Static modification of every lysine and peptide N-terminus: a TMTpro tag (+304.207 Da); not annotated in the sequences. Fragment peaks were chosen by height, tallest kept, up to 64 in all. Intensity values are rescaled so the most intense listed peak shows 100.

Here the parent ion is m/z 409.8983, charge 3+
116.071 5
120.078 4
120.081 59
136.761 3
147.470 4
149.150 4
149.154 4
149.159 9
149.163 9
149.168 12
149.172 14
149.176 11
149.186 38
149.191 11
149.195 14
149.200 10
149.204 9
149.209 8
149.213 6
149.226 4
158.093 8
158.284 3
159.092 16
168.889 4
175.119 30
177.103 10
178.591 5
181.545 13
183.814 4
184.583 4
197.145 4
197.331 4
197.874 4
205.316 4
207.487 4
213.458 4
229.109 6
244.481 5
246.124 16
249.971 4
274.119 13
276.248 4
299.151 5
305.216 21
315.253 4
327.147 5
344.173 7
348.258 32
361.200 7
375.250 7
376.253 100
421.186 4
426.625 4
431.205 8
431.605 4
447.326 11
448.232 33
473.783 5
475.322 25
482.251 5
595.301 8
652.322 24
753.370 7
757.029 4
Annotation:
y1 175.12
y2 361.20
y3 448.23
y4 595.30
y5 652.32
y6 753.37
b1 376.25
b2 475.32
y1-NH3 158.09
y2-NH3 344.17
y3-NH3 431.21
a1 348.26
a2 447.33
int SW-CO 246.12
int SW 274.12
int FSW 421.19
imm F 120.08
imm W 159.09
whole tag 305.22
Rank 1: AVTGFSWR, 99%
Mods: only the fixed ones; Theoretical neutral mass: 1226.6732 Da; Share of listed intensity explained: 58%; Backbone bonds with an ion: 7 of 7; Neutral mass: 1226.673 Da

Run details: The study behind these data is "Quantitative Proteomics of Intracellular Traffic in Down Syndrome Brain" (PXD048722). In terms of species, the sample is from Mus musculus. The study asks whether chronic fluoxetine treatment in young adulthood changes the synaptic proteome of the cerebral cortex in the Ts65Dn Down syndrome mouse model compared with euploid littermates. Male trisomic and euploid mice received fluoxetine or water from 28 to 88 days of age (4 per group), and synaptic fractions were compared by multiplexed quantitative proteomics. Cortex synaptic (Triton-insoluble) fraction; urea/thiourea extraction, barocycler trypsin digestion, TMTpro 16plex labelling, high-pH reversed-phase fractionation with concatenation; nanoLC C18 on Orbitrap Eclipse with FAIMS (CV -45/-60/-75), HCD MS2. Conditions of this sample: strain: Ts65Dn x B6C3F1 offspring; material: cerebral cortex synaptic fraction; extract: Triton-insoluble synaptic fraction. The protein sample was treated with trypsin for digestion.